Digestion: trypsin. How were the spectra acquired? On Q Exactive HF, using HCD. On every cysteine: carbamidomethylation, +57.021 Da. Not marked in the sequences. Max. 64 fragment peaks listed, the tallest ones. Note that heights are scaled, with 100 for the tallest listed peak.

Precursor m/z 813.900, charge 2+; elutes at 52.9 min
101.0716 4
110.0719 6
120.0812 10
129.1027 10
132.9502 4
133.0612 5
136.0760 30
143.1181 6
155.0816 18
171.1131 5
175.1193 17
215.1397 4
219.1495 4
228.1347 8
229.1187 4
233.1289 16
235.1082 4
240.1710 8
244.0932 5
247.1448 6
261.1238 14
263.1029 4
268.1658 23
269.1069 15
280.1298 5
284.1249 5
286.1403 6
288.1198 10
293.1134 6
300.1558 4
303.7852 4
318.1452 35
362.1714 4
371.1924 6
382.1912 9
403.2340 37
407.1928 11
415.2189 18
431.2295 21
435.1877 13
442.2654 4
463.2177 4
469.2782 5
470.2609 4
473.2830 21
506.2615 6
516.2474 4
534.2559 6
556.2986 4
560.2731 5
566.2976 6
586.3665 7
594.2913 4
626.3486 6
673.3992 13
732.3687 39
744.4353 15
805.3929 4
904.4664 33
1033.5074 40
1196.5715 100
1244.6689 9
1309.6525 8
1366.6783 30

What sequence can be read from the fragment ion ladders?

At charge 2+, a precursor m/z of 813.900 gives a neutral mass of 1625.785 Da.

y ions: C-terminus first, starting mass water plus a proton (19.018):
y1 175.1193: +156.1015 = R
y ion 473.2830: +298.1637 = an unassigned stretch
y ion 586.3665: +113.0835 = L/I
y ion 673.3992: +87.0327 = S
y ion 744.4353: +71.0361 = A
y ion 904.4664: +160.0311 = C(+57.02)
y ion 1033.5074: +129.0410 = E
y ion 1196.5715: +163.0641 = Y
y ion 1309.6525: +113.0810 = L/I
y ion 1366.6783: +57.0258 = G
The gap from the last y ion to the whole peptide (MH+) is 260.11, which corresponds to a gap, perhaps L/I + M(+15.99), or P + Y

From the N-terminus, the b series, with one proton (1.007) as its origin:
b2 261.1238: +260.1165 = a gap, perhaps L/I + M(+15.99), or P + Y
b3 318.1452: +57.0214 = G
b4 431.2295: +113.0843 = L/I
b5 594.2913: +163.0618 = Y

Combined: <gap 260.1165>GLYECASL<gap 298.1637>R. These steps give only the mass of each gap. L stands for leucine or isoleucine, which have the same mass.

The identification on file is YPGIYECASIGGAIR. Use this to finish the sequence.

The gap of 260.1165 is YP, calculated 260.116.
The gap of 298.1637 is GGAI, calculated 298.164.
Whole peptide: calculated 1625.787 Da, measured 1625.785.

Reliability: confident, 99%
Fragment annotation: 136.0760: immonium Y, 143.1181: internal GI-CO, 155.0816: internal PG, 171.1131: internal GI, 175.1193: y(1), 228.1347: internal IGG, 233.1289: a(2), 261.1238: b(2), 268.1658: internal PGI, 293.1134: internal YE, 318.1452: b(3), 403.2340: a(4), 431.2295: b(4), 463.2177: internal GIYE, 473.2830: y(5), 560.2731: internal PGIYE, 566.2976: a(5), 586.3665: y(6), 594.2913: b(5), 673.3992: y(7), 732.3687: y(14)²⁺, 744.4353: y(8), 805.3929: precursor-NH3²⁺, 904.4664: y(9), 1033.5074: y(10), 1196.5715: y(11), 1309.6525: y(12), 1366.6783: y(13)